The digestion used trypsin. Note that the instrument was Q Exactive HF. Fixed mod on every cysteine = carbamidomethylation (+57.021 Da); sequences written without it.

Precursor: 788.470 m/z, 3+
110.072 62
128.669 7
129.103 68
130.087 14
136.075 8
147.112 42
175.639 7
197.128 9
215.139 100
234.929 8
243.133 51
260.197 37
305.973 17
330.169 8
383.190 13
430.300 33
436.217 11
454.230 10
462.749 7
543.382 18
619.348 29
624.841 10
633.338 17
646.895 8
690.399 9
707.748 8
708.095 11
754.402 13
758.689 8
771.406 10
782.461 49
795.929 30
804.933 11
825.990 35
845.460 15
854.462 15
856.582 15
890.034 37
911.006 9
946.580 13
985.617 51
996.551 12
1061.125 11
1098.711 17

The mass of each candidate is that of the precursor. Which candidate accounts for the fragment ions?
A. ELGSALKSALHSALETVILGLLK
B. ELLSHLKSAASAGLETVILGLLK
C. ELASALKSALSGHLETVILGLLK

C fits best. Tally of matched b and y ions: 14 for A, 14 for B and 18 for C.

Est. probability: 99%
Annotated peaks:
ion	m/z
y1 +K	147.112
y2 +L	260.197
y4 +GL	430.300
y5 +L	543.382
y8 +TVI	856.582
y9 +E	985.617
y10 +L	1098.711
y12^2+ +GH	646.895
y16^2+	825.990
y17^2+ +K	890.034
y18^2+ +L	946.580
y21^2+ +ASA	1061.125
b2 +EL	243.133
b13^2+	633.338
b15^2+ +LE	754.402
b16^2+ +T	804.933
b17^2+ +V	854.462
b18^2+ +I	911.006
y1-18	129.103
y1-17	130.087
b4-18	383.190
b5-18	454.230
b13-17^2+	624.841
b16-18^2+	795.929
b17-18^2+	845.460
a2	215.139
p-18^3+	782.461
H immonium	110.072